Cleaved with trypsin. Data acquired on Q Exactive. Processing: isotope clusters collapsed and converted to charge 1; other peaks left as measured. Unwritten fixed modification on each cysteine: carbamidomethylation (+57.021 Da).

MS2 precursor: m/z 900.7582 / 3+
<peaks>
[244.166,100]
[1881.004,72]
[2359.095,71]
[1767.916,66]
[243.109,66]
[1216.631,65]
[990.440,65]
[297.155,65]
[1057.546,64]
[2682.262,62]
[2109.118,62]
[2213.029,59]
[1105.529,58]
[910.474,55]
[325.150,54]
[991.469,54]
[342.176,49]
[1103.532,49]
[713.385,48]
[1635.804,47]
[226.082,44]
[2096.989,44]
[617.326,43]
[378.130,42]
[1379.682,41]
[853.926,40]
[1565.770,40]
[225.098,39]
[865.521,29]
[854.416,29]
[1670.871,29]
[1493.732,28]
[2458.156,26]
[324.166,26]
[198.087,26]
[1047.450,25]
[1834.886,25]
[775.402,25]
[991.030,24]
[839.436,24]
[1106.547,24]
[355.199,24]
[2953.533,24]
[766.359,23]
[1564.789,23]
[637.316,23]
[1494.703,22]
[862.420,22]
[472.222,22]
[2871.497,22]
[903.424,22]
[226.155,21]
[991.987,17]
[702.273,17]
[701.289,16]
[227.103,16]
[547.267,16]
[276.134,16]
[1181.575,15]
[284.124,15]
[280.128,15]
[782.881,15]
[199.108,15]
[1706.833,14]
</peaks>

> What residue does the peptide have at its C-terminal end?
Lysine, symbol K.

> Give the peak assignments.
244.166 -> y2+ +PK; 637.316 -> y5+ +YTE; 766.359 -> y6+ +E; 903.424 -> y7+ +H; 990.440 -> y8+ +S; 1103.532 -> y9+ +I; 1216.631 -> y10+ +L; 1379.682 -> y11+ +Y; 1493.732 -> y12+ +N; 1564.789 -> y13+ +A; 782.881 -> y13++; 1635.804 -> y14+ +A; 1706.833 -> y15+ +A; 853.926 -> y15++; 1834.886 -> y16+ +Q; 991.469 -> y17++ +F; 2096.989 -> y18+ +D; 2359.095 -> y20+ +FD; 2458.156 -> y21+ +V; 243.109 -> b2+ +QN; 342.176 -> b3+ +V; 226.155 -> y2-H2O+; 355.199 -> y3-H2O+; 225.098 -> b2-H2O+; 226.082 -> b2-NH3+; 324.166 -> b3-H2O+; 325.150 -> b3-NH3+; 472.222 -> b4-NH3+; 701.289 -> b6-H2O+; 702.273 -> b6-NH3+; 1047.450 -> b9-H2O+; 199.108 -> int(EP-CO); 227.103 -> int(EP); 276.134 -> int(FQ); 378.130 -> int(FDD)

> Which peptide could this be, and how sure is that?
QNVFDDFQAAANYLISHEYTEPK [almost certain]

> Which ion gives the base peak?
m/z 244.166 corresponds to y2+, i.e. the last 2 residues (PK), charge 1+.